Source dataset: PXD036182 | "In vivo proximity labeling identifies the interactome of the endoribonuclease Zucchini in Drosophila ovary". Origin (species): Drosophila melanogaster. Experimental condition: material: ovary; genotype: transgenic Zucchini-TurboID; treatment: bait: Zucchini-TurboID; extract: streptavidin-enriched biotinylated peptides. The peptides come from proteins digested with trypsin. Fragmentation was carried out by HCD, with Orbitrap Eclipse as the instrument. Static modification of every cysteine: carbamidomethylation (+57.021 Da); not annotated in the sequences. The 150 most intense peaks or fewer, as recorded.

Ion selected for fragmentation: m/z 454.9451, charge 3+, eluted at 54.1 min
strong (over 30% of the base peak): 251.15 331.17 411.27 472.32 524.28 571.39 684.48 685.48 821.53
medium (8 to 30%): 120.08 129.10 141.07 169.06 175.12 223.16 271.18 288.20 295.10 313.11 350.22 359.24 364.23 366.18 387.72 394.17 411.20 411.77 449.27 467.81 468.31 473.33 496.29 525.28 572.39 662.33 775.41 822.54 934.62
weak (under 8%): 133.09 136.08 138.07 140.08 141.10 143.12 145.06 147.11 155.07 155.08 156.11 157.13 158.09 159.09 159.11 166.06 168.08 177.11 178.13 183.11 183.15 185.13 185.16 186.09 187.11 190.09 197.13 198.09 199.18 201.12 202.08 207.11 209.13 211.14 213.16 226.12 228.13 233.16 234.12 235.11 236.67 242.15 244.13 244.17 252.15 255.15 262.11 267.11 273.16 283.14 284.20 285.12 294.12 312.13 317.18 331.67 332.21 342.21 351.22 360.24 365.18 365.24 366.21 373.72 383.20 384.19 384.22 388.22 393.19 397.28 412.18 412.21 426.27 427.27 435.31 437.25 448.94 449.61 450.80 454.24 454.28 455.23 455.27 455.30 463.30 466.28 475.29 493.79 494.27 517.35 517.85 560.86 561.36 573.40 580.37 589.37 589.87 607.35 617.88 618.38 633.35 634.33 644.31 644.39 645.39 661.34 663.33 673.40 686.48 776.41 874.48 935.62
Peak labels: y1 +R at 175.12, y2 +L at 288.20, y3 +A at 359.24, y4 +L at 472.32, y4^2 at 236.67, y5 +V at 571.39, y6 +L at 684.48, y7 +H at 821.53, y7^2 at 411.27, y8 +L at 934.62, y8^2 at 467.81, y9^2 +V at 517.35, y10^2 +S at 560.86, y11^2 +G at 589.37, y12^2 +G at 617.88, b2 +QG at 186.09, y2-NH3 at 271.18, y3-NH3 at 342.21, y11-H2O^2 at 580.37, b2-H2O at 168.08, b2-NH3 at 169.06, b4-H2O at 312.13, b4-NH3 at 313.11, b5-H2O at 411.20, b5-NH3 at 412.18, b6-H2O at 524.28, b7-H2O at 661.34, b7-NH3 at 662.33, b7-H2O^2 at 331.17, b8-NH3 at 775.41, b8-H2O^2 at 387.72, b9-NH3 at 874.48, b9-H2O^2 at 437.25, b10-H2O^2 at 493.79, a2 at 158.09, precursor-H2O^3 at 448.94, int GS at 145.06, int LA-CO at 157.13, int SV-CO at 159.11, int LA at 185.13, int VL-CO at 185.16, int SV at 187.11, int GGS at 202.08, int VL at 213.16, int LH-CO at 223.16, int GSV-H2O at 226.12, int GSV at 244.13, int LH at 251.15, int VLA at 284.20, int VLH at 350.22, int LHL at 364.23, int LVLA at 397.28, int VLHL at 463.30, int LH+i at 252.15, b7-H2O^2+i at 331.67, int VLH+i at 351.22, y3+i at 360.24, int LHL+i at 365.24, b8-H2O^2+i at 388.22, y7^2+i at 411.77, precursor-H2O^3+i at 449.27, precursor-H2O^3+2i at 449.61, y8^2+i at 468.31, y4+i at 473.33, y9^2+i at 517.85, b6-H2O+i at 525.28, y10^2+i at 561.36, y5+i at 572.39, y5+2i at 573.40, y11^2+i at 589.87, y12^2+i at 618.38, b7-NH3+i at 663.33, y6+i at 685.48, y6+2i at 686.48, b8-NH3+i at 776.41, y7+i at 822.54, y8+i at 935.62
Putative peptide: QGGSVLHLVLALR
ID confidence: confident
Modified residues: none
Chemical formula: C61H107N19O16
Mass error: -0.6 ppm
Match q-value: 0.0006
Observed mass: 1361.813 Da
Peptide ends: one end was not made by the enzyme
Stretches of unproven order: none